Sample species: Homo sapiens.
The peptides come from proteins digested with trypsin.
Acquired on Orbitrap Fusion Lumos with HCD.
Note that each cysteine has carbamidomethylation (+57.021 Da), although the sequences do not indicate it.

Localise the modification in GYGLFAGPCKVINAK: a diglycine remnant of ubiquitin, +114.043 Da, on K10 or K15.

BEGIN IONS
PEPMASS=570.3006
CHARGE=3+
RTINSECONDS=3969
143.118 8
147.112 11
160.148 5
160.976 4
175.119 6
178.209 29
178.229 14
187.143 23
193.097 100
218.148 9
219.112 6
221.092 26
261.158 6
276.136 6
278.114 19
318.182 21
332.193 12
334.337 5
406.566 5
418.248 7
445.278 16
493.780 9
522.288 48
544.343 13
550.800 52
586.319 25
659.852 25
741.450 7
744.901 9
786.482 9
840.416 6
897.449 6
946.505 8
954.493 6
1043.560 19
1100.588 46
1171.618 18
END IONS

Evidence: y(1) at 147.112, y(4) at 445.278 and y(5) at 544.343. Fits K10. Does not fit K15. The modification is assigned to K10: GYGLFAGPCK(+114.04)VINAK.

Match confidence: 0.99
Interpreted peaks:
147.112	y(1)
193.097	a(2)
218.148	y(2)
219.112	internal FA
221.092	b(2)
261.158	internal LF
276.136	internal FAG
278.114	b(3)
318.182	internal GLF
332.193	y(3)
445.278	y(4)
522.288	y(8)^2+
544.343	y(5)
550.800	y(9)^2+
586.319	y(10)^2+
659.852	y(11)^2+
744.901	y(13)^2+
786.482	y(6)
946.505	y(7)
1043.560	y(8)
1100.588	y(9)
1171.618	y(10)